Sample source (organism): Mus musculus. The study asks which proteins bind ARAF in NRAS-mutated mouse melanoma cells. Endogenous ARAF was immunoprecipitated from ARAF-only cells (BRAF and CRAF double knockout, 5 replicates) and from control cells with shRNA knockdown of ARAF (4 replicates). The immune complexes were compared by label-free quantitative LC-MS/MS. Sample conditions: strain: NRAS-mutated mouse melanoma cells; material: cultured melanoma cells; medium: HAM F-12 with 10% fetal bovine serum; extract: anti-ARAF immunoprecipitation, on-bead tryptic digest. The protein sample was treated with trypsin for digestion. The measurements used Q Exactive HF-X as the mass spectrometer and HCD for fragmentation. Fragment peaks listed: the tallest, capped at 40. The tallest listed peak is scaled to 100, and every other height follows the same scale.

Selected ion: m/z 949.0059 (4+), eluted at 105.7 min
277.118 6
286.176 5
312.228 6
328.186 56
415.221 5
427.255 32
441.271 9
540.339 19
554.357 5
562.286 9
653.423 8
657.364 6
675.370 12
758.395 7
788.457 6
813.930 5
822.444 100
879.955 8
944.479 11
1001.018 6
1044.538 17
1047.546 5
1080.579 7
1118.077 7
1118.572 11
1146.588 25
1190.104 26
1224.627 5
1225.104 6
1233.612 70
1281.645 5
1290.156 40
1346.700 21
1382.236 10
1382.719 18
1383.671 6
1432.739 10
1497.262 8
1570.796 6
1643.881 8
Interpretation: DLVVLLFETALLSSGFSLEDPQTHSNRIYRMIK
Chance of being right: 99%
Modifications: none | Formula: C171H274N44O51S | Theoretical neutral mass: 3791.9920 Da | Precursor mass error: +0.6 ppm | Share of listed intensity explained: 83% | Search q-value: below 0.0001 | Protein's organism: Mus musculus
Peak annotations: 277.118 (FE internal), 286.176 (TAL internal), 312.228 (LVV internal), 328.186 (b3), 415.221 (ETAL internal), 427.255 (b4), 540.339 (b5), 653.423 (b6), 813.930 (y13-17(2+)), 822.444 (y13(2+)), 879.955 (y14(2+)), 944.479 (y15(2+)), 1001.018 (y16(2+)), 1044.538 (y17(2+)), 1118.077 (y18(2+)), 1118.572 (y18(2+) iso1), 1146.588 (y19(2+)), 1190.104 (y20(2+)), 1225.104 (y21-17(2+)), 1233.612 (y21(2+)), 1281.645 (y22-17(2+)), 1290.156 (y22(2+)), 1346.700 (y23(2+)), 1432.739 (y25(2+)), 1497.262 (y26(2+)), 1570.796 (y27(2+)), 1643.881 (y13)